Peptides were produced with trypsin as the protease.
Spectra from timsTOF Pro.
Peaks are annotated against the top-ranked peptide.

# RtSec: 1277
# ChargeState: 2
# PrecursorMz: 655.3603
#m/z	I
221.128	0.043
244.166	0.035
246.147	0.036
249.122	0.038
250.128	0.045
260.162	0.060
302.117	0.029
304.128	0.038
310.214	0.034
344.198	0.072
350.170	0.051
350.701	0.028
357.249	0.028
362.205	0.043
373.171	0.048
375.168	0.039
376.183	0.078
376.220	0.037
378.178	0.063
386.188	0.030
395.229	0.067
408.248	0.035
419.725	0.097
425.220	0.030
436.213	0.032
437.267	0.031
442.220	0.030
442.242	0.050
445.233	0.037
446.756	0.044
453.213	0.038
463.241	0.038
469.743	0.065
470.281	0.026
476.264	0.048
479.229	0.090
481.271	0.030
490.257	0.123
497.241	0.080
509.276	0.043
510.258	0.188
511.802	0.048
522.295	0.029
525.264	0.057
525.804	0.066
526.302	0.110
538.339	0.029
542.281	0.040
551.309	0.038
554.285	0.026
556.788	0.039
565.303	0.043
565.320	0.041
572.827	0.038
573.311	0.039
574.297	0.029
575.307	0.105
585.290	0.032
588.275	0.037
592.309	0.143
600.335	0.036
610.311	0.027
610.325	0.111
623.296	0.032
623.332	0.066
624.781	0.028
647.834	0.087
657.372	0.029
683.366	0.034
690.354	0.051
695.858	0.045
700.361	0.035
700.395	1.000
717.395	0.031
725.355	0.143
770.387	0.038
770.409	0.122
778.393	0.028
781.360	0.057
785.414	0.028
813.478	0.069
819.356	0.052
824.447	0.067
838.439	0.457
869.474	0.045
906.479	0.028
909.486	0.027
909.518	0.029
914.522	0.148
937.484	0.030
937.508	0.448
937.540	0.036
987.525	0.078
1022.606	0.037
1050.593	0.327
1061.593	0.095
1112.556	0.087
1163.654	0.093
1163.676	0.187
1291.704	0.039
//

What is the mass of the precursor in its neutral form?
In daltons, 1308.706, from (m/z − 1.00728) × 2.

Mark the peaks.
376.220  y3+
490.257  y4+
700.395  y6+
350.701  y6++
813.478  y7+
914.522  y8+
1061.593  y9+
249.122  b2+
497.241  b4+
610.325  b5+
683.366  y6-NH3+
522.295  y9-H2O++
572.827  y10-H2O++
573.311  y10-NH3++
378.178  b3-H2O+
479.229  b4-H2O+
592.309  b5-H2O+
221.128  a2+
350.170  internal TFT
362.205  internal FTL

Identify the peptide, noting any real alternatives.
FTFTLPLNQTK (confidence 0.99)

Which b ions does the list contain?
b2, b4 and b5.

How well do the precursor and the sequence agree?
The calculated m/z is 655.3612, so the error is -1.3 ppm.

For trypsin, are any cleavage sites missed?
The peptide contains none.

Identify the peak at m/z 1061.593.
m/z 1061.593 is identified as y9+, representing the last 9 residues (FTLPLNQTK), charge 1+.